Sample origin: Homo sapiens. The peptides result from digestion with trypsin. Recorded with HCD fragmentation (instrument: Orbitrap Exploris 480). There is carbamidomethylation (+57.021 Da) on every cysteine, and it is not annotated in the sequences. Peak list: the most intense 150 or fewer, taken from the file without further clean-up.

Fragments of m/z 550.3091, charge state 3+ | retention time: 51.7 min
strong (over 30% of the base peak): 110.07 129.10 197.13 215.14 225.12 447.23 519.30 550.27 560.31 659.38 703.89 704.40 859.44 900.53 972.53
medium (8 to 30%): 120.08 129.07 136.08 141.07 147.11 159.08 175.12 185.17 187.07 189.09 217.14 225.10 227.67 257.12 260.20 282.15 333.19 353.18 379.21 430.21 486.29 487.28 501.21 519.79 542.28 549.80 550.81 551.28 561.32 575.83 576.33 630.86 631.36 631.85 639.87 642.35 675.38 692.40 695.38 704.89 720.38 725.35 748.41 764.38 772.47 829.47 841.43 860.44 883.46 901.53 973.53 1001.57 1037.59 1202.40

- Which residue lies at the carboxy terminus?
  Arginine, i.e. R.

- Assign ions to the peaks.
  y1 +R (175.12); y3 +SA (333.19); y4 +N (447.23); y5 +L (560.31); y6 +V (659.38); y7 +L (772.47); y8 +Q (900.53); y9 +H (1037.59); y9^2 (519.30); y10^2 +L (575.83); y11^2 +Q (639.87); y12^2 +A (675.38); y13^2 +G (703.89); y4-NH3 (430.21); y6-NH3 (642.35); y11-H2O^2 (630.86); y11-NH3^2 (631.36); y13-NH3^2 (695.38); b2-H2O (225.12); b3-H2O (282.15); b4-H2O (353.18); b8-H2O (859.44); b9-H2O (972.53); a2 (215.14); internal GA (129.07); internal SA-H2O (141.07); internal SA (159.08); internal GAQ (257.12); internal QLH (379.21); immonium H (110.07); y9^2 M+1 (519.79); y5 M+1 (561.32); y11-NH3^2 M+1 (631.85); y13^2 M+1 (704.40); b8-H2O M+1 (860.44); y8 M+1 (901.53); b9-H2O M+1 (973.53)

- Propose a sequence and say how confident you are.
  ELGAQLHQLVLNSAR
How sure: 0.99

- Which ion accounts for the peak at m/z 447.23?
  What appears at m/z 447.23 is y4, namely the last 4 residues (NSAR), charge 1+.

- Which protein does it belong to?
  Arf-GAP with coiled-coil, ANK repeat and PH domain-containing protein 1 (ACAP1, Q15027), residues 219 to 233.

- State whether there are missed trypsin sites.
  No.

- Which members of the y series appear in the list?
  y1, y3, y4, y5, y6, y7, y8, y9, y10, y11, y12 and y13.